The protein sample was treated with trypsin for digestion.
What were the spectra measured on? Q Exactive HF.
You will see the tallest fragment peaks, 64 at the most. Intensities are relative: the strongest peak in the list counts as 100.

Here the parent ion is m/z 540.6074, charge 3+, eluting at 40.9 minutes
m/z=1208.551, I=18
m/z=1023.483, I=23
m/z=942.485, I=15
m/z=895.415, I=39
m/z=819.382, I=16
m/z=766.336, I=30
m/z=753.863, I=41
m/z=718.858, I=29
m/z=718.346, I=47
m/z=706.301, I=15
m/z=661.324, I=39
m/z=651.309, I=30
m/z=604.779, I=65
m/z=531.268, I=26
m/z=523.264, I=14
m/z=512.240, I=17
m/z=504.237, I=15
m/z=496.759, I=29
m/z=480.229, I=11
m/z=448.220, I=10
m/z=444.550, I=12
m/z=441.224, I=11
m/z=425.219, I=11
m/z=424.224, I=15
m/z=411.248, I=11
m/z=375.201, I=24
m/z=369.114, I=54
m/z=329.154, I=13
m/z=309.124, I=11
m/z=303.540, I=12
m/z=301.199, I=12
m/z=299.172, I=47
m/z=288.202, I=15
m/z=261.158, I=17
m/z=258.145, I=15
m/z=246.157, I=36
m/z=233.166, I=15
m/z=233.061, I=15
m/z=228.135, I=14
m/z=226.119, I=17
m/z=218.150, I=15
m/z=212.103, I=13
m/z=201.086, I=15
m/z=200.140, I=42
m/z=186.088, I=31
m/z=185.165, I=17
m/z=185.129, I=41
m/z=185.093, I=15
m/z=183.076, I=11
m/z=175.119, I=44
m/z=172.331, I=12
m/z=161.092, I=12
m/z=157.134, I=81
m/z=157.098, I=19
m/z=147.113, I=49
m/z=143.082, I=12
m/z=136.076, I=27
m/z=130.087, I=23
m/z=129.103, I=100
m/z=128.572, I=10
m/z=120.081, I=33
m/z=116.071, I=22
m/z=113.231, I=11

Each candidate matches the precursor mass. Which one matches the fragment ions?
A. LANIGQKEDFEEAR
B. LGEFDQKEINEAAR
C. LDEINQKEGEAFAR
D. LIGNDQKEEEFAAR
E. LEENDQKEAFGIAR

LANIGQKEDFEEAR, labeled A. Matched b and y ions per candidate: 15 for A, 3 for B, 3 for C, 3 for D and 3 for E.

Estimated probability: 0.99
Marked peaks: 175.12 = y1 | 246.16 = y2 | 375.20 = y3 | 504.24 = y4 | 651.31 = y5 | 766.34 = y6 | 1023.48 = y8 | 512.24 = y8^2 | 1208.55 = y10 | 604.78 = y10^2 | 661.32 = y11^2 | 718.35 = y12^2 | 753.86 = y13^2 | 185.13 = b2 | 299.17 = b3 | 157.13 = a2 | 183.08 = EA-18 internal | 186.09 = AN internal | 200.14 = NI-28 internal | 201.09 = EA internal | 228.14 = NI internal | 258.15 = KE internal | 120.08 = F immonium